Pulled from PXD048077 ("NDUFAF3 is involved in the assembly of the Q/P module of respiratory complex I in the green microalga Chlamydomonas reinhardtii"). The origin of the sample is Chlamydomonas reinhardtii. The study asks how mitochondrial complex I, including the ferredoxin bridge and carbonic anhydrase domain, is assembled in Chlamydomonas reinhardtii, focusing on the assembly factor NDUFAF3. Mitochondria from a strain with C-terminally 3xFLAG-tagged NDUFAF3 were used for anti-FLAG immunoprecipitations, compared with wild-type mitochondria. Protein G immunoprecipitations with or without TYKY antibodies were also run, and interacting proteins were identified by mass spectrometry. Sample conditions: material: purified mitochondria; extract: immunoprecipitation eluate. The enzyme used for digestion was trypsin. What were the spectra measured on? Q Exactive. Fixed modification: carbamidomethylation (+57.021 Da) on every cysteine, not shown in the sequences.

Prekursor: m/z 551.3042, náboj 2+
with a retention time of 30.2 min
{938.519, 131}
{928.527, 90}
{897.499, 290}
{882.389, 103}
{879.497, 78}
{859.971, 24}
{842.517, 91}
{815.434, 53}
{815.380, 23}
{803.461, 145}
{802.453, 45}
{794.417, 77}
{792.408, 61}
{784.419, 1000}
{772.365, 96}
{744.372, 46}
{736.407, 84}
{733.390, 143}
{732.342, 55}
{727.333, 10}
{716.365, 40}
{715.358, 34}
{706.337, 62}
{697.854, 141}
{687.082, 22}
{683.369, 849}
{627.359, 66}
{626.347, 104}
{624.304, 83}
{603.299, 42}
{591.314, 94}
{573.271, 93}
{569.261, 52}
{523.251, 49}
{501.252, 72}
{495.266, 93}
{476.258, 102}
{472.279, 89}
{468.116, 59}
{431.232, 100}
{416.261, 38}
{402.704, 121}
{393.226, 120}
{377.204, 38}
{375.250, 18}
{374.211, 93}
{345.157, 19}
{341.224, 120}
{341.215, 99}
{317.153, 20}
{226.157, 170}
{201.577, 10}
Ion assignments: 341.215 -> y3 | 626.347 -> y6 | 683.369 -> y7 | 784.419 -> y8 | 879.497 -> y9-18 | 897.499 -> y9
Best hit: GFLTGPSTPPK
Confidence: 0.99
PTMs: none | Formula: C51H80N12O15 | Theoretical neutral mass: 1100.5866 Da | Precursor mass error: +6.6 ppm | Share of listed intensity explained: 42% | Bond coverage: 5 of 10 | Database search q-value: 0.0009 | Precursor neutral mass: 1100.594 Da | Stretches of unproven order: G1-F2, P6-T8, P9-K11